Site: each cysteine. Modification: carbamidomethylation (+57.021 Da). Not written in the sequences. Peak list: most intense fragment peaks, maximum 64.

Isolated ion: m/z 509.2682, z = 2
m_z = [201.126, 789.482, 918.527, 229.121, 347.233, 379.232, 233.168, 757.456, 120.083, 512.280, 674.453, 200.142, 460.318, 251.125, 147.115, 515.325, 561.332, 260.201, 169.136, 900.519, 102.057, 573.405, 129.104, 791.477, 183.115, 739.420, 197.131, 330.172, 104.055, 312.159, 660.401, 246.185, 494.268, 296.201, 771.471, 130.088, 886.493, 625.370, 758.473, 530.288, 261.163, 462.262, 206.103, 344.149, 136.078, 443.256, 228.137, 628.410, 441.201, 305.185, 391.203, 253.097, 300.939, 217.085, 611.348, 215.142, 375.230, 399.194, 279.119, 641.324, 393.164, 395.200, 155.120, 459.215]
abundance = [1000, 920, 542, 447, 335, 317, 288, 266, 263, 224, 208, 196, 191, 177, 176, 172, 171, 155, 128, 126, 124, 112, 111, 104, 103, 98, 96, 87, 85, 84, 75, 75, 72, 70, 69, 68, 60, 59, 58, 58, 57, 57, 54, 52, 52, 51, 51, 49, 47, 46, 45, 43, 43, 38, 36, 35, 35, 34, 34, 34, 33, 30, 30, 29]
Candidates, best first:
* MFNIHDLK - probable
PTMs: none
Elemental formula: C46H72N12O12S
Precursor mass error: +10.3 ppm
Explained intensity: 15%
Backbone bonds with an ion: 6 of 7
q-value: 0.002
Neutral mass: 1016.522 Da
Cleavage: one end was not made by the enzyme
Stretches of unproven order: I4-H5
Ions assigned: imm. M = 104.055 | imm. F = 120.083 | y1-H2O = 129.104 | y1-NH3 = 130.088 | y1 = 147.115 | a2 = 251.125 | y2 = 260.201 | b2 = 279.119 | y3 = 375.230 | b3 = 393.164 | y5 = 625.370 | y6 = 739.420 | y7 = 886.493

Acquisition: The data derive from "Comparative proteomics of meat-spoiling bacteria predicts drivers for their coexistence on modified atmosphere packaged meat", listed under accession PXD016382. The protease here was trypsin. Peptides were fragmented with HCD and the spectra were recorded on Q Exactive HF-X.